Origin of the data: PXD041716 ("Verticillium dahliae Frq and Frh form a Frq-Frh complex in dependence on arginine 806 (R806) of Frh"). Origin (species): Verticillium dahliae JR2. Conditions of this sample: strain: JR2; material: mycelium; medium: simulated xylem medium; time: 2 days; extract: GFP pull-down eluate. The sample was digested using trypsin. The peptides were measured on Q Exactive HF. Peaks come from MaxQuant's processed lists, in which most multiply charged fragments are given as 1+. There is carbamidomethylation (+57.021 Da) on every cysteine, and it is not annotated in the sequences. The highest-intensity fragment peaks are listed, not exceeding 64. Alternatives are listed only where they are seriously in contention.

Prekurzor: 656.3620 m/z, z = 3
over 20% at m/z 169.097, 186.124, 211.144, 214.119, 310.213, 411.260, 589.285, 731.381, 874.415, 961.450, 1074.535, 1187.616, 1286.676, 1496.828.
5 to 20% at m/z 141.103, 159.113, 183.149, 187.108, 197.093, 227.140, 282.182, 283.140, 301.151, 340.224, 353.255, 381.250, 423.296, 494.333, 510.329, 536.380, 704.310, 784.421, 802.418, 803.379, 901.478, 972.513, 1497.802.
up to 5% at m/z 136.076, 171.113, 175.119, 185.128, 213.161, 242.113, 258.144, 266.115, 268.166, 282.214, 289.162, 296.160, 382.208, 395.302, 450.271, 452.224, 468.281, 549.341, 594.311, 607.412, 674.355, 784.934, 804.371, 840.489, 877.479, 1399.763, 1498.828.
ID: NVSVAPLVLLSAVDHYNR
Confidence: 0.99
Modified residues: none
Elemental formula: C88H143N25O26
Monoisotopic mass: 1966.0636 Da
Matched intensity: 80%
Source protein: MPN domain-containing protein (BJF96_g1244, A0A366PLS8)
Location: 15-32
Taxon: Verticillium dahliae
Order taken from the database: N1-V2, V4-A5
Peak labels: 136.076 -> immonium Y | 141.103 -> int AP-CO | 159.113 -> int VS-CO | 169.097 -> int AP | 171.113 -> int VA | 175.119 -> y1 | 183.149 -> int PL-CO | 186.124 -> a2 | 187.108 -> int VS | 197.093 -> b2-NH3 | 211.144 -> int PL | 213.161 -> int LV | 214.119 -> b2 | 258.144 -> int SVA | 268.166 -> int VAP | 282.182 -> int APL | 283.140 -> b3-H2O | 289.162 -> y2 | 301.151 -> b3 | 310.213 -> int PLV | 381.250 -> int VAPL | 382.208 -> b4-H2O | 423.296 -> int PLVL | 452.224 -> y3 | 536.380 -> int PLVLL | 589.285 -> y4 | 594.311 -> y10^2+ | 704.310 -> y5 | 803.379 -> y6 | 874.415 -> y7 | 877.479 -> y16^2+ | 961.450 -> y8 | 1074.535 -> y9 | 1187.616 -> y10 | 1286.676 -> y11 | 1399.763 -> y12 | 1496.828 -> y13 | 1498.828 -> b15-NH3